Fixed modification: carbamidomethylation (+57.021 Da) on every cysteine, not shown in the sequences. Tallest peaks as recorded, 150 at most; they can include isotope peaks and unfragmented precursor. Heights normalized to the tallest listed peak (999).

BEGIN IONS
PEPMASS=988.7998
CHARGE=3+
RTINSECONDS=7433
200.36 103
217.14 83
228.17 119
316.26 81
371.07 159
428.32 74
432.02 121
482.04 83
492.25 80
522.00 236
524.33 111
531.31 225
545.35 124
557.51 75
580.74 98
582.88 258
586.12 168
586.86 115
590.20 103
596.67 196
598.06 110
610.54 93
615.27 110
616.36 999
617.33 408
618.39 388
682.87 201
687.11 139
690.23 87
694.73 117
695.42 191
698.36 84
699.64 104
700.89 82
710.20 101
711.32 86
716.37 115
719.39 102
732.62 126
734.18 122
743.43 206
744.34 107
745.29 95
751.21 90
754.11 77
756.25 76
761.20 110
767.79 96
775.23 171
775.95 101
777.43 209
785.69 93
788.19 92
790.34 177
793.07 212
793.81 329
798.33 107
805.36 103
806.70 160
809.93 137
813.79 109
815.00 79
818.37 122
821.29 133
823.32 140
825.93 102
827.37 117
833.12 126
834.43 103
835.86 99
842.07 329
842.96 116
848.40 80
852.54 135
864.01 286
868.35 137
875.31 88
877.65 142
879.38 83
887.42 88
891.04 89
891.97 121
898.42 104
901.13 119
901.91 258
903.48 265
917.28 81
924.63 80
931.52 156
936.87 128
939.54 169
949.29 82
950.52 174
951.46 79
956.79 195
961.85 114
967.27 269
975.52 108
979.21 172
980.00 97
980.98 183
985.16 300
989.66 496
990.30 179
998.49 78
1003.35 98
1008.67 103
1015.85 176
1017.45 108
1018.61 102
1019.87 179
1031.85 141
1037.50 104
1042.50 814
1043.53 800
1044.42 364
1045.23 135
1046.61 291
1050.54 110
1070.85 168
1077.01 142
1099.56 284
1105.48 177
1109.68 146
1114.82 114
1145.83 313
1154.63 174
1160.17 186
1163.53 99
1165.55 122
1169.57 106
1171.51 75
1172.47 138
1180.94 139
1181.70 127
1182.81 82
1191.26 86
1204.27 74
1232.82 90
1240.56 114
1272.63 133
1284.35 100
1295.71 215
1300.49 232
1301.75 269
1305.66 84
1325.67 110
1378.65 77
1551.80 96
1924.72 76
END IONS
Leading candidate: NLDTSSSDFTILQEIEEPSLEPENEK
How sure: 65%
Observed mass: 2963.378 Da
Annotation:
* 228.17 = b2
* 531.31 = b5
* 616.36 = y5
* 617.33 = y5 iso1
* 833.12 = b15^2
* 835.86 = y14^2
* 949.29 = y16^2 or b9-H2O
* 1042.50 = y9
* 1050.54 = b10-H2O
* 1163.53 = b11-H2O
* 1171.51 = y10
* 1300.49 = y11
* 1551.80 = b14

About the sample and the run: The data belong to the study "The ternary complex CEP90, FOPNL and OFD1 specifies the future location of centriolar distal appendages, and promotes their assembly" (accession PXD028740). This sample is of Homo sapiens origin. Digestion was done with trypsin. Data were collected with CID fragmentation on Orbitrap Fusion. Fragment masses are of low resolution, good to about 0.5 m/z.